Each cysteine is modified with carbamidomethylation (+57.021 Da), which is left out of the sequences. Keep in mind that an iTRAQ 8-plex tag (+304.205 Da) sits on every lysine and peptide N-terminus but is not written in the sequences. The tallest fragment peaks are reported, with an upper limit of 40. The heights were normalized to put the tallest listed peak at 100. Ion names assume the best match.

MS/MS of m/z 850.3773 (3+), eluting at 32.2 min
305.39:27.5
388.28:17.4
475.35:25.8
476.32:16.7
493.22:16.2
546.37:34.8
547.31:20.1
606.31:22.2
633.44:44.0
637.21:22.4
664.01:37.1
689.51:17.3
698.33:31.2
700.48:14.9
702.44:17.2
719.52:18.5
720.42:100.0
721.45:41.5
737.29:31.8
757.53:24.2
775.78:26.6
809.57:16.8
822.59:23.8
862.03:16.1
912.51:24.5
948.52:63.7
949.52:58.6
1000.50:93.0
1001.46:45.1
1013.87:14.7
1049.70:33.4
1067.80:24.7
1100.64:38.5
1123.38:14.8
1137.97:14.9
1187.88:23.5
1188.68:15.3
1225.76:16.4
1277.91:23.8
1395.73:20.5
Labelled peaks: y4 546.37, y5 +S 633.44, y6 +S 720.42, y8 +DL 948.52, y9 +T 1049.70, y14(2+) 775.78, b6 1000.50, b9(2+) +PQT 664.01, y6-18 702.44, b10-18 1395.73, b10-18(2+) 698.33, y6 isotope 721.45, b6 isotope 1001.46
Match: GM[+15.9949]CEDSPQTSSTDLSSEELR
Certainty: probable
Lower-ranked matches: none in contention
Elemental formula: C93[13C]7H165N28[15N]O44S2
Calculated mass: 2548.1212 Da
Mass error: -4.4 ppm
Backbone bonds with an ion: 7 of 19
Observed mass: 2548.110 Da
Order not fixed by the main ion series: G1-S6, P7-T9, D13-L14, E17-R20

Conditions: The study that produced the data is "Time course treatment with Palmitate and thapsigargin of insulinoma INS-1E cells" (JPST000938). Derived from Rattus rattus. Sample details: material: INS-1E insulinoma cells; strain: INS-1E. enzyme=trypsin. Recorded with CID fragmentation (instrument: LTQ Orbitrap Velos). The fragment scans are low resolution (about ±0.5 m/z).